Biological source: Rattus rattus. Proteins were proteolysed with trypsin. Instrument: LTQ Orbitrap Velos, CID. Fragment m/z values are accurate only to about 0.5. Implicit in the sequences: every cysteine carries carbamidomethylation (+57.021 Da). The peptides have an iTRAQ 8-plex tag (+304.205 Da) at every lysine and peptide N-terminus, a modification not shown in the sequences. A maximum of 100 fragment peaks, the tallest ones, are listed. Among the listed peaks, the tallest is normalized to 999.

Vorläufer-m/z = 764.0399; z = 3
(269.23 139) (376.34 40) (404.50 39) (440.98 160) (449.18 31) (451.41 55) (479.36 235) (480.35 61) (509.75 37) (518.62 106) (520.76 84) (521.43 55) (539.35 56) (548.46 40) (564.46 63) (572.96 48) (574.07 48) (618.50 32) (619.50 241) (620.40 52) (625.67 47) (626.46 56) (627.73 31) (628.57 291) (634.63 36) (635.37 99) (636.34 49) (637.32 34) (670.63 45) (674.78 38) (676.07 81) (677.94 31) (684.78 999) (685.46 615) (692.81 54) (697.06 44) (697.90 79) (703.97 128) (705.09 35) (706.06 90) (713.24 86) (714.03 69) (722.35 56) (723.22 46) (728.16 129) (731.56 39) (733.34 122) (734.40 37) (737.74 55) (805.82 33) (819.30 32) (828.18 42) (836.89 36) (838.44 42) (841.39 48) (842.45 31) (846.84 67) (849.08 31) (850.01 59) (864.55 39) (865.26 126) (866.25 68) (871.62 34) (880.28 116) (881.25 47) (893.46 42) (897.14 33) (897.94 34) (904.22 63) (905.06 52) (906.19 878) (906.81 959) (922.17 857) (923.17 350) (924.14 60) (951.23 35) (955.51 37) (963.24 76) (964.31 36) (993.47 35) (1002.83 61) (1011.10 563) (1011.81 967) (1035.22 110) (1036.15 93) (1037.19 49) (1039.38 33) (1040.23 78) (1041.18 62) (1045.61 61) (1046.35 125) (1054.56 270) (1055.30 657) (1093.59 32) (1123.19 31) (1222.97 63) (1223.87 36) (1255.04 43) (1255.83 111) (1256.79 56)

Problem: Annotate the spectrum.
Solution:
- 269.23: y2
- 479.36: y4
- 635.37: y5
- 865.26: y7
- 922.17: y8
- 518.62: y9++
- 706.06: y12++
- 893.46: y15++
- 733.34: b4
- 880.28: b5
- 440.98: b5++
- 520.76: b6++
- 1255.83: b8
- 628.57: b8++
- 684.78: b9++
- 713.24: b10++
- 906.81: b13++
- 1011.81: b15++
- 1055.30: b16++
- 676.07: b9-H2O++
- 619.50: b3 or b8-H2O++
- 1046.35: b16-H2O++ or b16-NH3++
- 480.35: y4 M+1
- 636.34: y5 M+1
- 734.40: b4 M+1
- 866.25: y7 M+1
- 881.25: b5 M+1
- 923.17: y8 M+1
- 1256.79: b8 M+1

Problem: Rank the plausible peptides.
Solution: SLNNFCSQIGDDRPISY
Match confidence: confident, 99%